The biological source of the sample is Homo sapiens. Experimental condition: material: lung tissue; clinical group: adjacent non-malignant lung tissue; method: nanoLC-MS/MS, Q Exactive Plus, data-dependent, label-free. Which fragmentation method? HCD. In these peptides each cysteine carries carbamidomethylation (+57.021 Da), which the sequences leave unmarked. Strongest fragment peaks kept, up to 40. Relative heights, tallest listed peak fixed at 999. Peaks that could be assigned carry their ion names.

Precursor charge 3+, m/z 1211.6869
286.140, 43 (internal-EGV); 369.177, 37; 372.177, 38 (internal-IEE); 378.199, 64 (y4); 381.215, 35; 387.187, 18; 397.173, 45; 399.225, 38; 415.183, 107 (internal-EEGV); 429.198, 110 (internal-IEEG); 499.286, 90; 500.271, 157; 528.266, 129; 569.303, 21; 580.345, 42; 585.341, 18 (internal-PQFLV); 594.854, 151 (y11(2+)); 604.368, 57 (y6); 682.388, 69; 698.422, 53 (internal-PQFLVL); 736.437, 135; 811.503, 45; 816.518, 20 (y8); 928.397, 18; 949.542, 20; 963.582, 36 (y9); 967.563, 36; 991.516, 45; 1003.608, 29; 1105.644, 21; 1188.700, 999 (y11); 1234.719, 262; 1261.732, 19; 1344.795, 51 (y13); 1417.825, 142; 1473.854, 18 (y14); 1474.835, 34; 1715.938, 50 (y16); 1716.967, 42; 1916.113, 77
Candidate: LEYVSRNIFKRPLGSRIEEGVPQFLVLISSGK at M+1
P(correct): 90%
Modifications: none; Elemental formula: C166H271N45O46; Theoretical neutral mass: 3631.0250 Da; Share of listed intensity explained: 53%; From protein: Collagen alpha-3(VI) chain (COL6A3, P12111); Position in protein: 1316-1347; Organism: Homo sapiens; Stretches of unproven order: L1-R16, I17-E18, G20-V21, P22-Q23, L25-V26, S29-K32